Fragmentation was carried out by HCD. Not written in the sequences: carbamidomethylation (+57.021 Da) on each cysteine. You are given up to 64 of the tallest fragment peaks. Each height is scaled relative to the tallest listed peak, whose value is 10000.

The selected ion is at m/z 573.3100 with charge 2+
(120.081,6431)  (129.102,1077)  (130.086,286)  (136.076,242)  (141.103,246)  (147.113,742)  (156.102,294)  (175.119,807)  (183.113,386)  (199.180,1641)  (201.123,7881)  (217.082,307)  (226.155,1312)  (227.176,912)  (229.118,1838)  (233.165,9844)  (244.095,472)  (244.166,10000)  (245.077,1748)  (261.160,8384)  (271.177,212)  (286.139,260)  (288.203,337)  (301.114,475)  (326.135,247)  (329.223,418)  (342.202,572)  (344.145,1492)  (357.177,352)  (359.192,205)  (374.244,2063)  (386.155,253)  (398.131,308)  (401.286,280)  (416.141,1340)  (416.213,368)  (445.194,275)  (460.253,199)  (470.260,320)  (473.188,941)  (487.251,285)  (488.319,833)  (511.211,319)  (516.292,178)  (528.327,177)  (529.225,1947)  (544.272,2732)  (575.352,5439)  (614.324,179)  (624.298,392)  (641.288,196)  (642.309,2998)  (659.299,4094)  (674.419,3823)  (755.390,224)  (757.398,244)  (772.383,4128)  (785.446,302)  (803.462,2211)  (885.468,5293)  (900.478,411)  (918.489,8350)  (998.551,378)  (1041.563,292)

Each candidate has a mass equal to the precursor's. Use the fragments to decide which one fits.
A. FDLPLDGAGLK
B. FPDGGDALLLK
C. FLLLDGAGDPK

Answer: C, FLLLDGAGDPK.

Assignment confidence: probable
Fragment assignments: F immonium = 120.081; y1-H2O = 129.102; y1-NH3 = 130.086; y1 = 147.113; LL-CO internal = 199.180; LD-CO internal = 201.123; y2-H2O = 226.155; LL internal = 227.176; LD internal = 229.118; a2 = 233.165; DGA internal = 244.095; y2 = 244.166; b2 = 261.160; LDG internal = 286.139; DGAG internal = 301.114; LLD internal = 342.202; LDGA internal = 357.177; y3 = 359.192; b3 = 374.244; y4 = 416.213; y5 = 487.251; y6 = 544.272; y7-H2O = 641.288; y7 = 659.299; y8 = 772.383; y9 = 885.468; y10 = 998.551